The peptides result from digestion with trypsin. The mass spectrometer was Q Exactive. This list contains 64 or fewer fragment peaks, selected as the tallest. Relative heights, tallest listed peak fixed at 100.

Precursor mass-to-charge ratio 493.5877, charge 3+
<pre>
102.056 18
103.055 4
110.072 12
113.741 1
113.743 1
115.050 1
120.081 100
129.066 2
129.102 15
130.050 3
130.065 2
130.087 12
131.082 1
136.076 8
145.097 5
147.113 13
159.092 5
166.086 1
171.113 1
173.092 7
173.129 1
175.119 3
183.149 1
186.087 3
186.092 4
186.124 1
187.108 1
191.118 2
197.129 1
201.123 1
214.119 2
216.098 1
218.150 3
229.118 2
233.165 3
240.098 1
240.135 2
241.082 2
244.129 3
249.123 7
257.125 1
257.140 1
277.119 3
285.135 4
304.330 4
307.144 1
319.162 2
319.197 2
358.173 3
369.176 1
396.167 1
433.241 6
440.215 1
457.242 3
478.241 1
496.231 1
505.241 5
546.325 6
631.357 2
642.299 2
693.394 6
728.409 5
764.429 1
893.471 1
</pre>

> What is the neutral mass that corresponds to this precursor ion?
M = (m/z − 1.00728) × 3 = 1477.741 Da.

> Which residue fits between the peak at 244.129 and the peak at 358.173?
Observed 114.044, residue mass 114.043, matched to asparagine (N).

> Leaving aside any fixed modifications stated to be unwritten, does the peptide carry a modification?
No modification to report.

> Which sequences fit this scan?
1. TAANVEEAFINTAK | 99%

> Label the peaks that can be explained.
imm. E at 102.056; imm. F at 120.081; y1-H2O at 129.102; y1-NH3 at 130.087; a2 at 145.097; y1 at 147.113; b2 at 173.092; int. AN at 186.087; int. NV-CO at 186.124; y2-NH3 at 201.123; int. NV at 214.119; int. NT at 216.098; y2 at 218.150; int. VE at 229.118; b3 at 244.129; int. AAN at 257.125; y3 at 319.197; b4 at 358.173; y4 at 433.241; b5-NH3 at 440.215; b5 at 457.242; y5 at 546.325; y6 at 693.394; y7 at 764.429; y8 at 893.471

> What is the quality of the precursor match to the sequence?
The mass error is 0.0 ppm, as the calculated m/z is 493.5877.